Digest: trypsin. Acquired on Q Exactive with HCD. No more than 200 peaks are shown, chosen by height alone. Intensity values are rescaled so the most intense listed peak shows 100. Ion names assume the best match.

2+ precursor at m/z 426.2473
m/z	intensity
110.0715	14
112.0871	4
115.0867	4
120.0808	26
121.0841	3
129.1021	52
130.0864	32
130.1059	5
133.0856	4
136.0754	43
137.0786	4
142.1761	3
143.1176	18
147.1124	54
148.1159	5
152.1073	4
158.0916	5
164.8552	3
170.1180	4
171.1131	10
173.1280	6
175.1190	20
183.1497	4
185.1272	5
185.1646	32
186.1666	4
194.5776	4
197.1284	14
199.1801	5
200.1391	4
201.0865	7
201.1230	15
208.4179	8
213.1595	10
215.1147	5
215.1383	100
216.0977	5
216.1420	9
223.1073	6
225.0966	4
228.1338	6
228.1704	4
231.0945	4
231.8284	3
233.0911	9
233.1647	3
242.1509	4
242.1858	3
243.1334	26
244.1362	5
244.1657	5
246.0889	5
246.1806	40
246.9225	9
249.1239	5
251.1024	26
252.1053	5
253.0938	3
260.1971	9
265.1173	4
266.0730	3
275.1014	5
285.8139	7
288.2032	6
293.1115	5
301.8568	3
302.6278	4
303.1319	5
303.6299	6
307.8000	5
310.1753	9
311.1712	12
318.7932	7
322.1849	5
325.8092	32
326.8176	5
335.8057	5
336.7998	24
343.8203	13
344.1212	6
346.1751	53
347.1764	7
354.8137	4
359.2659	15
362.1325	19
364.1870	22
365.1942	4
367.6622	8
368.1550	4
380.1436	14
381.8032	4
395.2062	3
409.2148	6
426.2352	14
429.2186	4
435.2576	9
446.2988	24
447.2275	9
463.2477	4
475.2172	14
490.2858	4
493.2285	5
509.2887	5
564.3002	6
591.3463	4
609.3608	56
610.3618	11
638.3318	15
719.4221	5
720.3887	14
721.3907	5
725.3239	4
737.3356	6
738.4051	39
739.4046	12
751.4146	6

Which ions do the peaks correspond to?
y(1): 147.1124
y(2): 246.1806
y(3): 359.2659
y(4): 446.2988
y(5): 609.3608
y(6): 738.4051
b(2): 243.1334
b(4): 493.2285
y(1)-H2O: 129.1021
y(1)-NH3: 130.0864
y(2)-H2O: 228.1704
y(5)-H2O: 591.3463
y(6)-H2O: 720.3887
b(4)-H2O: 475.2172
a(2): 215.1383
internal YSL-H2O: 346.1751
internal EYS-H2O: 362.1325
internal YSL: 364.1870
internal EYS: 380.1436
immonium Y: 136.0754
y(1)-H2O 13C: 130.1059
immonium Y 13C: 137.0786
y(1) 13C: 148.1159
a(2) 13C: 216.1420
b(2) 13C: 244.1362
internal YSL-H2O 13C: 347.1764
internal YSL 13C: 365.1942
y(5) 13C: 610.3618
y(6)-H2O 13C: 721.3907
y(6) 13C: 739.4046

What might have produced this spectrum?
LEYSLVK
Confidence: 99%
Competing matches: none in contention

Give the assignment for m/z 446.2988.
m/z 446.2988, ion y(4), the last 4 residues (SLVK), charge 1+.